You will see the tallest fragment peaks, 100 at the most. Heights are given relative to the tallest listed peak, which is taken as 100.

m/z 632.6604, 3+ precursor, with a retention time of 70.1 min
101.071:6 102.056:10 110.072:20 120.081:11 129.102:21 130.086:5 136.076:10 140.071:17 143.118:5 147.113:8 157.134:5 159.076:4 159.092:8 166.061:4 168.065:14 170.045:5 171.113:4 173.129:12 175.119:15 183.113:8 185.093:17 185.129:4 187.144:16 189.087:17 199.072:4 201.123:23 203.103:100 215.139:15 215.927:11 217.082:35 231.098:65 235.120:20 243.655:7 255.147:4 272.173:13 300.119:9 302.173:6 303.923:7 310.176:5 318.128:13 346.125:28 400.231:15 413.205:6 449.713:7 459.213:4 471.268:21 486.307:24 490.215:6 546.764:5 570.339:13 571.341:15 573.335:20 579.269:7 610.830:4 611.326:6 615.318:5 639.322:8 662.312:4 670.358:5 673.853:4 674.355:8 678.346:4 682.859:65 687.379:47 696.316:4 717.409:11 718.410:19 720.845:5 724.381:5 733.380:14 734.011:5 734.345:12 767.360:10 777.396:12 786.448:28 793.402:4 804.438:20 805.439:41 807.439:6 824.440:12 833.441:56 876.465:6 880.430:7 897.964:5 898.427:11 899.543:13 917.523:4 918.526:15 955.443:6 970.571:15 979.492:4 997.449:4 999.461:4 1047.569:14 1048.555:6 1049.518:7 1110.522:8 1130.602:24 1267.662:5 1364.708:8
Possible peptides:
#1 TESLTPHC(cam)ALVNSPLTR, 99%
PTMs: carbamidomethylation on C8
Molecular formula: C80H134N24O27S
Calculated mass: 1894.9571 Da
Error: +1.2 ppm
Share of listed intensity explained: 57%
Bonds covered: 14 of 16
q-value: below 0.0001
Protein: Somatomedin-B and thrombospondin type-1 domain-containing protein (Sbspon, Q3UPR9)
Species: Mus musculus
Interpreted peaks: 175.12 -> y1 +R; 486.31 -> y4 +PLT; 243.66 -> y4++; 573.34 -> y5 +S; 687.38 -> y6 +N; 786.45 -> y7 +V; 899.54 -> y8 +L; 970.57 -> y9 +A; 1130.60 -> y10 +C(cam); 1267.66 -> y11 +H; 1364.71 -> y12 +P; 682.86 -> y12++; 733.38 -> y13++ +T; 833.44 -> y15++ +SL; 897.96 -> y16++ +E; 231.10 -> b2 +TE; 318.13 -> b3 +S; 997.45 -> b9; 1110.52 -> b10 +L; 670.36 -> y6-NH3; 673.85 -> y12-H2O++; 674.36 -> y12-NH3++; 724.38 -> y13-H2O++; 824.44 -> y15-H2O++; 300.12 -> b3-H2O; 413.21 -> b4-H2O; 490.22 -> b9-H2O++; 546.76 -> b10-H2O++; 203.10 -> a2; 157.13 -> int AL-CO; 173.13 -> int SL-CO; 183.11 -> int SL-H2O; 185.09 -> int SP; 185.13 -> int AL; 187.14 -> int LT-CO; 201.12 -> int SL; 215.14 -> int LT; 235.12 -> int PH; 302.17 -> int SLT; 579.27 -> int PHC(cam)AL; 102.06 -> imm E; 110.07 -> imm H
Likely also present: SEELSFVAGAPR, 2+, precursor 631.82. Ions: 217.08 -> b2; 272.17 -> y2; 346.13 -> b3; 400.23 -> y4; 471.27 -> y5; 570.34 -> y6; 717.41 -> y7; 804.44 -> y8; 917.52 -> y9

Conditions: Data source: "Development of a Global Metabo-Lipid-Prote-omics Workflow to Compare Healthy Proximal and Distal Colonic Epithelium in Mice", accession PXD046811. Species of origin: Mus musculus. Sample conditions: genotype: wild type; health: healthy. Digestion: trypsin. Fragmentation: HCD; instrument: Q Exactive HF-X.